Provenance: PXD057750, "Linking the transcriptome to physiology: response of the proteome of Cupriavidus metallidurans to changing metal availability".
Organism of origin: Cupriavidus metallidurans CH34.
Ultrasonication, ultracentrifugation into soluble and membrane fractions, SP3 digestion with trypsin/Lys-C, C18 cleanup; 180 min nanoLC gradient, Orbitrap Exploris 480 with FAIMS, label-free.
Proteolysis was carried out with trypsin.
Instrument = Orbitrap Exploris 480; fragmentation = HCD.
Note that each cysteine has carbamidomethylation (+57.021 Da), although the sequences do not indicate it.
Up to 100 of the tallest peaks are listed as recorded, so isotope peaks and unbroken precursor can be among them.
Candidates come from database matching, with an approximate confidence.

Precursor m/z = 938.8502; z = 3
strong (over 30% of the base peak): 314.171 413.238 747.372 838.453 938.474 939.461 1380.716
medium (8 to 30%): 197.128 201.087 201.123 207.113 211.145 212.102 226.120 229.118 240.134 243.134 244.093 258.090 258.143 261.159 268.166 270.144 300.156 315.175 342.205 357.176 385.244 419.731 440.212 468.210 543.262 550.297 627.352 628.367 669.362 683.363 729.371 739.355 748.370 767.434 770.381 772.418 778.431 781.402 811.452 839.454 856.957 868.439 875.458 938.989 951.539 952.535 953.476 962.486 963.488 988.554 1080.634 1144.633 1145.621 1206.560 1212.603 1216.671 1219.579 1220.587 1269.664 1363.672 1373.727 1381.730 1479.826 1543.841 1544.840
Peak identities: 314.171 = b3+, 747.372 = y6+, 413.238 = b4+, 1543.841 = y15+, 300.156 = internal-AEV, 748.370 = y6+ 13C, 683.363 = y6-CH4SO+, 385.244 = a4+, 1373.727 = y13+, 1144.633 = y10+, 875.458 = y7+, 1544.840 = y15+ 13C, 1080.634 = y10-CH4SO+, 772.418 = y15++, 1269.664 = y12-NH3+, 315.175 = b3+ 13C, 244.093 = internal-GAD, 729.371 = y6-H2O+, 988.554 = y8+, 357.176 = internal-GADI, 258.143 = y2-NH3+
Candidate: LAEVIEGADIFLGLSAAGVLKPEM[Oxidation]VQK
Confidence: 90%
Modifications: oxidation on M24 | Molecular formula: C127H212N30O39S | Calculated mass: 2813.5249 Da | Intensity explained: 30% | Bonds covered: 8 of 26 | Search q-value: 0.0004 | Observed mass: 2813.529 Da | Residues the ladder does not order: L1-E3, I5-L12, G13-L14, S15-A17, G18-V19, P22-K27